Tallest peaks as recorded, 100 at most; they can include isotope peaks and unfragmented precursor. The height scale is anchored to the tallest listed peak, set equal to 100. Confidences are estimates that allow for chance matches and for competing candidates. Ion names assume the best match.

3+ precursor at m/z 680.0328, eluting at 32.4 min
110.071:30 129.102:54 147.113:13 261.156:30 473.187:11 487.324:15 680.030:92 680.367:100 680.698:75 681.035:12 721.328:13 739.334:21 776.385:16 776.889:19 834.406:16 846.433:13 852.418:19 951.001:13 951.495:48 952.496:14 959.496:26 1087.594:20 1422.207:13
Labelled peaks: immonium H (110.071), y1-H2O (129.102), y1 (147.113), y2 (261.156), IDED internal (473.187), y4 (487.324), p³⁺ (680.030), p³⁺ M+1 (680.367), p³⁺ M+2 (680.698), p³⁺ M+3 (681.035), b8-H2O (721.328), b8 (739.334), b15²⁺ (776.385), b15²⁺ M+1 (776.889), b9-H2O (834.406), y7 (846.433), b9 (852.418), y18²⁺ (951.001), b10 (951.495), b10 M+1 (952.496), y8 (959.496), y9 (1087.594)
Match: HGATVEGSIVKIDEDLLNK
Confidence in the match: confident, 99%
Close rivals: none close
Chemical formula: C88H148N24O31
Calculated monoisotopic mass: 2037.0742 Da
Error: +1.1 ppm
Share of listed intensity explained: 98%
Bonds covered: 9 of 18
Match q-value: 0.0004
Source protein: Trimethylamine methyltransferase (CPZ25_013865, A0A4P9C9U6)
Organism: Eubacterium maltosivorans

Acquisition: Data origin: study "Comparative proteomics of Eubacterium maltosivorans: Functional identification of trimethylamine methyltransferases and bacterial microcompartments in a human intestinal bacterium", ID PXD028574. Sampled organism(s): Eubacterium maltosivorans. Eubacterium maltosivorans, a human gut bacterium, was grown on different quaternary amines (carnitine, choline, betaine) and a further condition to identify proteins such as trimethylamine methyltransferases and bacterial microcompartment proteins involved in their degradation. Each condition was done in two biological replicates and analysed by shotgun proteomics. The protease here was trypsin. Spectra were acquired by HCD fragmentation; the instrument was Orbitrap Exploris 480.